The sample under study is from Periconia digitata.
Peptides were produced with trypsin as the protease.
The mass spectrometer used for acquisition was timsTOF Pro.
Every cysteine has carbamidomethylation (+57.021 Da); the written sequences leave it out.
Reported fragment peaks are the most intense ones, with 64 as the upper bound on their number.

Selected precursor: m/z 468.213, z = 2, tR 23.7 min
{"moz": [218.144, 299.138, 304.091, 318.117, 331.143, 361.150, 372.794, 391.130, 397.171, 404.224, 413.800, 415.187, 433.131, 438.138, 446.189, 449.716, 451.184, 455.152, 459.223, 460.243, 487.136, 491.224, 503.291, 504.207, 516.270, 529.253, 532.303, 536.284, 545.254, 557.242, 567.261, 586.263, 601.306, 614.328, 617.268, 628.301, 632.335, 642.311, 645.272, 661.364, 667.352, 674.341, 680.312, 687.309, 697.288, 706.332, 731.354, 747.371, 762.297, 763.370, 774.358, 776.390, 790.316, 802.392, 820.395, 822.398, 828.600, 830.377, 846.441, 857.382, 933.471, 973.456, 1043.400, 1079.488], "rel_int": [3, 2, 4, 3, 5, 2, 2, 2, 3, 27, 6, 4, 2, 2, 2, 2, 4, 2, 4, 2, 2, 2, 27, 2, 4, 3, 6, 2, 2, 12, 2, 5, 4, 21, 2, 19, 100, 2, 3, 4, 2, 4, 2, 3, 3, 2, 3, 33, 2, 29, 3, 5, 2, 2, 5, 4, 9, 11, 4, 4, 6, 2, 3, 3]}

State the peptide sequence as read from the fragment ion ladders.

For precursor m/z 468.213 and charge 2+: neutral mass 934.411 Da.

y ions: C-terminus first, starting mass water plus a proton (19.018):
y2 218.144: +199.126 = maybe A + K; order not shown
y3 404.224: +186.080 = W
y4 503.291: +99.067 = V
y5 632.335: +129.044 = E
y6 763.370: +131.035 = M
y7 820.395: +57.025 = G
Gap from the last y ion to MH+: 115.02 = D

The b ladder begins at 1.007 (a proton) and is read from the N-terminus:
b? 304.091: +303.084 = an unresolved gap
b? 433.131: +129.040 = E

These singly charged ions give only part of the sequence: DGMEVW[199.126 Da].

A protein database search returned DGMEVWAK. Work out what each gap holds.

AK accounts for the 199.126 gap (calc. 199.132).
Its calculated mass is 934.422 Da, and the precursor gives 934.411.

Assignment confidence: secure
What each peak is: 218.144 [y2], 304.091 [b3], 404.224 [y3], 433.131 [b4], 503.291 [y4], 614.328 [y5-H2O], 632.335 [y5], 763.370 [y6], 802.392 [y7-H2O], 820.395 [y7]